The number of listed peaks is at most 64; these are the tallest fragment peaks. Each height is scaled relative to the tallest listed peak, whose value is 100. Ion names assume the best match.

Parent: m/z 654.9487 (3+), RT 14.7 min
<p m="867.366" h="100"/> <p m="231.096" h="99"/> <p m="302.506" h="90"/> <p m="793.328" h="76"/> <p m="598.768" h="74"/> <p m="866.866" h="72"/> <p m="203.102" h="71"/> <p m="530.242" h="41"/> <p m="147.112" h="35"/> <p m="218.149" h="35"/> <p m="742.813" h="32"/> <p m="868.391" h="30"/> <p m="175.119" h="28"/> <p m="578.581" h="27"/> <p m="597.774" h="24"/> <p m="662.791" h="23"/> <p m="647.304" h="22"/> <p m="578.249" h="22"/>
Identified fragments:
y(1)+ 175.12
y(9)++ 530.24
y(10)++ 598.77
y(11)++ 662.79
y(12)++ 742.81
y(13)++ 793.33
y(14)++ 866.87
y(14)+++ 578.25
b(2)+ 231.10
a(2)+ 203.10
y(14)+++ isotope 578.58
y(14)++ isotope 867.37
Possible sequences:
  TEFTC[Carbamidomethyl]QHGPNEC[Carbamidomethyl]RGNR 0.90
Modified residues: carbamidomethylation on C5 and carbamidomethylation on C12; Molecular formula: C77H119N29O28S2; Monoisotopic mass: 1961.8221 Da; Matched intensity: 74%; Backbone bonds with an ion: 7 of 15; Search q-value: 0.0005; Order not shown by the fragments: T1-E2, G8-N15

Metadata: Sample from Nasonia vitripennis. Digestion protease: trypsin. Instrument | Q Exactive HF.